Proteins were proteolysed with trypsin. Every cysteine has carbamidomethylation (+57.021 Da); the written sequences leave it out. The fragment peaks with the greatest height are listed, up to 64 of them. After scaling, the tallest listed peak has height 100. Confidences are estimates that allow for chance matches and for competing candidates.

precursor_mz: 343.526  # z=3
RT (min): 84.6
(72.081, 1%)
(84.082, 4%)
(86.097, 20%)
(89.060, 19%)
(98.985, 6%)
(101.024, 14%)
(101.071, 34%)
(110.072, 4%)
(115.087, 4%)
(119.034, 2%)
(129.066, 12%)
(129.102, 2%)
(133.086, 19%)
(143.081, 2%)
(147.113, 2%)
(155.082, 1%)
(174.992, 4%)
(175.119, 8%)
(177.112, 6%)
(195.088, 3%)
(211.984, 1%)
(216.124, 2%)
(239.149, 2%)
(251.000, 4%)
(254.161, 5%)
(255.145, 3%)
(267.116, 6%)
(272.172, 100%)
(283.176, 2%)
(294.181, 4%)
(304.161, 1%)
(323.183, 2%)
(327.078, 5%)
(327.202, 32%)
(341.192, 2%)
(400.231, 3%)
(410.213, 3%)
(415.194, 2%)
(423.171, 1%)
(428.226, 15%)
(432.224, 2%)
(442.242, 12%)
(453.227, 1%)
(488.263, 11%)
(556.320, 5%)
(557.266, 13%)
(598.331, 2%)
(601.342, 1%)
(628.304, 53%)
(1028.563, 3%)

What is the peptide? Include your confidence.
RPSSLGHFK - 99%

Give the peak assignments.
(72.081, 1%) ?
(84.082, 4%) immonium K-NH3
(86.097, 20%) immonium L/I
(89.060, 19%) ?
(98.985, 6%) ?
(101.024, 14%) ?
(101.071, 34%) ?
(110.072, 4%) immonium H
(115.087, 4%) ?
(119.034, 2%) ?
(129.066, 12%) ?
(129.102, 2%) y1-H2O+
(133.086, 19%) ?
(143.081, 2%) ?
(147.113, 2%) y1+
(155.082, 1%) ?
(174.992, 4%) ?
(175.119, 8%) ?
(177.112, 6%) ?
(195.088, 3%) ?
(211.984, 1%) ?
(216.124, 2%) y3++
(239.149, 2%) ?
(251.000, 4%) ?
(254.161, 5%) b2+
(255.145, 3%) ?
(267.116, 6%) ?
(272.172, 100%) ?
(283.176, 2%) ?
(294.181, 4%) y2+
(304.161, 1%) ?
(323.183, 2%) b3-H2O+
(327.078, 5%) ?
(327.202, 32%) ?
(341.192, 2%) b3+
(400.231, 3%) a4+
(410.213, 3%) b4-H2O+
(415.194, 2%) ?
(423.171, 1%) ?
(428.226, 15%) b4+
(432.224, 2%) ?
(442.242, 12%) ?
(453.227, 1%) ?
(488.263, 11%) y4+
(556.320, 5%) ?
(557.266, 13%) ?
(598.331, 2%) b6+
(601.342, 1%) y5+
(628.304, 53%) ?
(1028.563, 3%) precursor+

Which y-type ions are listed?
y1, y2, y3, y4 and y5.

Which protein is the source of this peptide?
ADP-L-glycero-D-manno-heptose-6-epimerase (AM496_05990, A0ABD4B4N6, Helicobacter pylori), residues 55 to 63; number of other genes with the same peptide: 14.

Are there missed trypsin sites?
Missed sites: 0.

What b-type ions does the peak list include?
b2, b3, b4 and b6.